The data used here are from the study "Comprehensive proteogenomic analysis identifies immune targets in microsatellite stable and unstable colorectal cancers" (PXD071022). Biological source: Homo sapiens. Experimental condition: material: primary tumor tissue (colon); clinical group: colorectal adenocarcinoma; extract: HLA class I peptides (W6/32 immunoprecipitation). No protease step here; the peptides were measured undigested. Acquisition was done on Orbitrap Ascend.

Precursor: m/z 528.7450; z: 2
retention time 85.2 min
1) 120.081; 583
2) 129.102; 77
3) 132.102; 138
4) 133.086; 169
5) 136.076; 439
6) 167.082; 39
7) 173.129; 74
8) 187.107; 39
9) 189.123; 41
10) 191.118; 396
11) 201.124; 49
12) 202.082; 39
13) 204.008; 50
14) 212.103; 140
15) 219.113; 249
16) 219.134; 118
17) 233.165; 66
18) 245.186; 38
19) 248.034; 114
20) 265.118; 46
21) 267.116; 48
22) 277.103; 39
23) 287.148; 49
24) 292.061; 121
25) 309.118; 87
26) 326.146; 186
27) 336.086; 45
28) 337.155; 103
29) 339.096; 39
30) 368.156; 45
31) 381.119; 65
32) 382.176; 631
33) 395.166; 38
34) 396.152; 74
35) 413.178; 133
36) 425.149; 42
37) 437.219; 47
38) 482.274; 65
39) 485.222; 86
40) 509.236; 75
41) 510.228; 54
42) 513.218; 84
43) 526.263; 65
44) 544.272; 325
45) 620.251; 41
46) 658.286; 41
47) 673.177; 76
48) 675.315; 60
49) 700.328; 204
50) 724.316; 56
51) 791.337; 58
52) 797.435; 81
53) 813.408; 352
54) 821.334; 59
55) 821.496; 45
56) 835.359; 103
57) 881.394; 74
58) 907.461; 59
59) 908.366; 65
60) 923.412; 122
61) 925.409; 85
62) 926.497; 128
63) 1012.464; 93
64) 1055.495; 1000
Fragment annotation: 120.081 = Imm-F | 132.102 = y1+ | 136.076 = Imm-Y | 191.118 = a2+ | 201.124 = y2-H2O+ | 202.082 = internal NS | 212.103 = internal PN | 219.113 = b2+ | 219.134 = y2+ | 326.146 = internal PNN | 382.176 = b3+ | 413.178 = internal PNNS | 485.222 = a4+ | 513.218 = b4+ | 526.263 = y5-H2O+ | 544.272 = y5+ | 658.286 = y6-NH3+ | 675.315 = y6+ | 724.316 = b6+ | 821.334 = b7-NH3+ | 908.366 = b8-NH3+
Sequence: FAYMPNNSL, secure, 99%
Mods: none
Elemental formula: C48H69N11O14S
Mass error: +0.8 ppm
Bonds covered: 6 of 8
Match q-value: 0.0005
Protein match: Transmembrane protein 214 (TMEM214, Q6NUQ4)
Position in protein: 326-334
Protein's organism: Homo sapiens
Observed mass: 1055.475 Da